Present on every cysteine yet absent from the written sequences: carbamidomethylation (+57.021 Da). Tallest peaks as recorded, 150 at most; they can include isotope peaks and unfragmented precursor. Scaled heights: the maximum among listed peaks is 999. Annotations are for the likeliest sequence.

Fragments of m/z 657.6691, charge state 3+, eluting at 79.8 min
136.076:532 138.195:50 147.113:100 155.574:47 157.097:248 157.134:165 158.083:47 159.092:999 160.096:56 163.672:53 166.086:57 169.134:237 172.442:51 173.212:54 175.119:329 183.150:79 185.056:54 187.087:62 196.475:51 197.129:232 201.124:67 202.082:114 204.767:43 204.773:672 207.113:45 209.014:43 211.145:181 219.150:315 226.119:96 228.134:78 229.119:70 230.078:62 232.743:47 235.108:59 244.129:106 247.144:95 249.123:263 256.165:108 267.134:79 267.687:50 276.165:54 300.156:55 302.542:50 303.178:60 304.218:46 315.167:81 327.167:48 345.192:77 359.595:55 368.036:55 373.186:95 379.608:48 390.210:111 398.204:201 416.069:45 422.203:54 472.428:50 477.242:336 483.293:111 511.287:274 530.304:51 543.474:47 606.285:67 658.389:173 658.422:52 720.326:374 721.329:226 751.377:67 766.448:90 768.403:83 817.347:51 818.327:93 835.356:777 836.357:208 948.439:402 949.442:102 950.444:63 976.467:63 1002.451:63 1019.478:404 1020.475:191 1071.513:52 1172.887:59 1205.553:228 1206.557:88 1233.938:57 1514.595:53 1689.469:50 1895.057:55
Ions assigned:
b2+	157.097
imm(W)	159.092
imm(W) M+1	160.096
VP-CO internal	169.134
y1+	175.119
VP internal	197.129
ID-CO internal	201.124
SN internal	202.082
NL internal	228.134
ID internal	229.119
DN internal	230.078
b3+	256.165
AID internal	300.156
y2+	303.178
SNL internal	315.167
y3-NH3+	373.186
y3+	390.210
PVSN internal	398.204
y4+	477.242
PVSNL internal	511.287
y5+	606.285
y6+	720.326
y6+ M+1	721.329
b8+	766.448
y7-H2O+	817.347
y7-NH3+	818.327
y7+	835.356
y7+ M+1	836.357
y8+	948.439
y8+ M+1	949.442
y8+ M+2	950.444
y9-NH3+	1002.451
y9+	1019.478
y9+ M+1	1020.475
y10+	1205.553
y10+ M+1	1206.557
Proposed sequence: VGVPVSNLWAIDNESSQR (prob. 0.99)
Theoretical neutral mass: 1969.9858 Da
Error: -0.1 ppm
Intensity explained: 59%
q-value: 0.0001

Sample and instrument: Digestion enzyme: trypsin. The mass spectrometer was Q Exactive.